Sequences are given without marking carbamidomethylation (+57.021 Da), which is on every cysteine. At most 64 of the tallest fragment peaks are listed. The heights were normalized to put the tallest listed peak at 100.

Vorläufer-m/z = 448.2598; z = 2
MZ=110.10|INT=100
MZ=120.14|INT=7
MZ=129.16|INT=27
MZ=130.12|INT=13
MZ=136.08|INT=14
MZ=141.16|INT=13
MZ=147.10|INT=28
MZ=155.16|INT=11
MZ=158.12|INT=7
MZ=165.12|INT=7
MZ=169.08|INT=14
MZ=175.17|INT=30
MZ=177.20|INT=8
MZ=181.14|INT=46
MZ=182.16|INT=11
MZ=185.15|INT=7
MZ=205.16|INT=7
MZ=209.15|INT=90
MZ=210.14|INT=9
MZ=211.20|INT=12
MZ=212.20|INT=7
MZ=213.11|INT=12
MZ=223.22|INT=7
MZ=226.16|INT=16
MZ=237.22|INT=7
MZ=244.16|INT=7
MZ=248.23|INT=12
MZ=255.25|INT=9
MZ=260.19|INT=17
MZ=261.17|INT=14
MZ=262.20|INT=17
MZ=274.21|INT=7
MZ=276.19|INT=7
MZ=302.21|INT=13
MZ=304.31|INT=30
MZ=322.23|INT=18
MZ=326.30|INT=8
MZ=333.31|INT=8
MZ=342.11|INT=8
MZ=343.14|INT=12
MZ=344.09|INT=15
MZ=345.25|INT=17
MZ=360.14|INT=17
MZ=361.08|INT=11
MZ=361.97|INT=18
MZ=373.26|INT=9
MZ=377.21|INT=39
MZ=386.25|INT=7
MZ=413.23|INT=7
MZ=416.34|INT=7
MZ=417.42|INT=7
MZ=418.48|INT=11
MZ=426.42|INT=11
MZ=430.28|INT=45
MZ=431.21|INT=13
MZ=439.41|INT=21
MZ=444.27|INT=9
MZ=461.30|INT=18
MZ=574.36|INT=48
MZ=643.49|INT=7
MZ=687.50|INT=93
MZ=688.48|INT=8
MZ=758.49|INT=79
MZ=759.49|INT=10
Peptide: HAIITGQR
Match confidence: 0.99
PTMs: none | Calculated mass: 894.5035 Da | Precursor error: +1.7 ppm | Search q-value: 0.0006 | Observed mass: 894.505 Da | Residues the ladder does not order: G6-Q7
Peak annotations: 687.50 is y6; 209.15 is b2; 758.49 is y7; 574.36 is y5; 181.14 is a2; 175.17 is y1; 304.31 is b3-H2O; 439.41 is precursor-H2O 2+; 322.23 is b3; 461.30 is y4; 360.14 is y3; 759.49 is y7 isotope; 444.27 is y4-NH3; 688.48 is y6 isotope; 158.12 is y1-NH3

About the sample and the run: The sample is from Salmonella phage SPN3US. Sample details: material: cells; medium: M9CA medium with glucose. The protein sample was treated with trypsin for digestion. The mass spectrometer used for acquisition was Orbitrap Fusion Lumos. Fragments were measured at unit resolution, so match them within 0.5 m/z.